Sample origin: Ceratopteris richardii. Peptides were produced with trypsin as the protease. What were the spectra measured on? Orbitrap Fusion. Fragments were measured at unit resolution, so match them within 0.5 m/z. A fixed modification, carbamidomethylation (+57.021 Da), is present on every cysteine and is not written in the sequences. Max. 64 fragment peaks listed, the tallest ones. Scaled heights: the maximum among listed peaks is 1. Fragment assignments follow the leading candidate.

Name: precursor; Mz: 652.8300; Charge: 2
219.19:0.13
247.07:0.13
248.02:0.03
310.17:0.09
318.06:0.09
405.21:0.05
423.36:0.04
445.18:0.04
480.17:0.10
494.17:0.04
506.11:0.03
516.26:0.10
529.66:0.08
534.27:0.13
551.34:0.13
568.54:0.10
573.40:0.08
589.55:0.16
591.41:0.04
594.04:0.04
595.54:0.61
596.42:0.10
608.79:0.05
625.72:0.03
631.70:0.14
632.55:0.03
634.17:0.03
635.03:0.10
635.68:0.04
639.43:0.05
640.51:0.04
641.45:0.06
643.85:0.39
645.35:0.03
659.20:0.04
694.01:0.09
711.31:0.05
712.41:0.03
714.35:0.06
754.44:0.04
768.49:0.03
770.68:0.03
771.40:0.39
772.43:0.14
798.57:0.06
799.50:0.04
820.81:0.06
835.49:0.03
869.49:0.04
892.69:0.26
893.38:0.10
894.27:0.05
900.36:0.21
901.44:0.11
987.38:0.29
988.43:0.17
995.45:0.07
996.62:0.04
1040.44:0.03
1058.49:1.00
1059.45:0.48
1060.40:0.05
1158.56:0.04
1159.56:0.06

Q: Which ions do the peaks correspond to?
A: 219.19 [a(2)], 247.07 [b(2)], 310.17 [y(2)], 318.06 [b(3)], 480.17 [y(4)], 494.17 [y(9)^2], 506.11 [a(5)], 516.26 [b(5)-H2O], 529.66 [y(10)^2], 534.27 [b(5) or y(5)-NH3], 551.34 [y(5)], 643.85 [prec-H2O^2], 714.35 [y(6)], 771.40 [y(7)], 772.43 [y(7) M+1], 900.36 [y(8)], 901.44 [y(8) M+1], 987.38 [y(9)], 988.43 [y(9) M+1], 995.45 [b(10)], 996.62 [b(10) M+1], 1040.44 [y(10)-H2O], 1058.49 [y(10)], 1059.45 [y(10) M+1], 1158.56 [b(11)]

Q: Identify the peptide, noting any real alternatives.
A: FVASEGYAGLYK - confident